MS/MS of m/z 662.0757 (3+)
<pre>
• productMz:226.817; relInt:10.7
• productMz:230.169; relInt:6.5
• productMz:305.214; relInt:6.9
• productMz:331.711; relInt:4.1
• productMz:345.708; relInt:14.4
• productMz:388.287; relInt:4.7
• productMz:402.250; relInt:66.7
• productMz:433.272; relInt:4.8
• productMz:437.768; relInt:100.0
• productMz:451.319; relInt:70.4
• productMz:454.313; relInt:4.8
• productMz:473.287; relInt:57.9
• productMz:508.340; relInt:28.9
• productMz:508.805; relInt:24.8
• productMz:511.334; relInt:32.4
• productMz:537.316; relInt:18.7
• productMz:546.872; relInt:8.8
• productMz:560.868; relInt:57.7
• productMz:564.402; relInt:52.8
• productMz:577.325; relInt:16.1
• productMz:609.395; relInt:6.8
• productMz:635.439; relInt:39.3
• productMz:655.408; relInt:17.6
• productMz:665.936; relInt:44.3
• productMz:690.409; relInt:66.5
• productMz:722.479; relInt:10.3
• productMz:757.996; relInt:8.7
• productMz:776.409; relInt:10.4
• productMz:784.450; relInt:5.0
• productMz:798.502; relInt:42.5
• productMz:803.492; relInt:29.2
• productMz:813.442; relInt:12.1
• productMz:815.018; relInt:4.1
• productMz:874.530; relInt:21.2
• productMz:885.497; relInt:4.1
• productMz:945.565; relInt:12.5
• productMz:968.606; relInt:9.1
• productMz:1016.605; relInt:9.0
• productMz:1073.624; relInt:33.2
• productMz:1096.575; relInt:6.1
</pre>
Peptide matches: {"(tmtpro)-QSGILAAAGIYALK(tmtpro)": "near certain, 99%"}
PTMs: a TMTpro tag on the N-terminus and a TMTpro tag on K14; Precursor error: +2.0 ppm; Matched intensity: 42%; Cleavages seen: 12 of 13; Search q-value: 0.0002; Precursor neutral mass: 1983.205 Da
Fragment assignments: 451.319 (y1) | 690.409 (b4) | 564.402 (y2) | 798.502 (y4) | 635.439 (y3) | 1073.624 (b9) | 803.492 (b5) | 874.530 (b6) | 577.325 (b3) | 945.565 (b7) | 968.606 (y6) | 1016.605 (b8) | 305.214 (cleaved tag) | 433.272 (b1)

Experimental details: Proteins were proteolysed with trypsin. Spectra from Orbitrap Fusion Lumos.